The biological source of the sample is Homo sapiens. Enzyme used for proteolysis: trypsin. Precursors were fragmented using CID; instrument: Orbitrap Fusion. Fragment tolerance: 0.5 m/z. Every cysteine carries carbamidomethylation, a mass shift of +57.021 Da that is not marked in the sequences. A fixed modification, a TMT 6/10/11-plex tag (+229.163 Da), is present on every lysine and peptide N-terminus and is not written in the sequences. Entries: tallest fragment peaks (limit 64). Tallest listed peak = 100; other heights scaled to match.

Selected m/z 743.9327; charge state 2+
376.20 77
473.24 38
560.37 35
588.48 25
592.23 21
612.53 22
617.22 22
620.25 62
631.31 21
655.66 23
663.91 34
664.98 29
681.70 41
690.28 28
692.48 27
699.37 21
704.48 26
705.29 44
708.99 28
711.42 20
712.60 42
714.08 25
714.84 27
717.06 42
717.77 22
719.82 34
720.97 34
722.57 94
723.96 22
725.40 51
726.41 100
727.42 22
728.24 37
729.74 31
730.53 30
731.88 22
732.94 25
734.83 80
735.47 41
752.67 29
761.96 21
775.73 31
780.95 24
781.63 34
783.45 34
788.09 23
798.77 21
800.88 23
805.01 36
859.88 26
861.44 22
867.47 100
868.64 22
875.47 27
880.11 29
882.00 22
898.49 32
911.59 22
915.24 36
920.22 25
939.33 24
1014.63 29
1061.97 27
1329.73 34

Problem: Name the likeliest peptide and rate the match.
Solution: GWFPASHVK [99%]

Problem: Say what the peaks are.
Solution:
- 376.20: y1
- 473.24: b2
- 592.23: a3
- 620.25: b3
- 699.37: y4
- 734.83: precursor-H2O 2+
- 867.47: y6
- 868.64: y6 13C
- 875.47: b6
- 1014.63: y7

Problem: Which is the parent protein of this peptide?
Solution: Intersectin-2 (ITSN2, Q9NZM3), residues 1105 to 1113.

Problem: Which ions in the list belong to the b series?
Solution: b2, b3 and b6.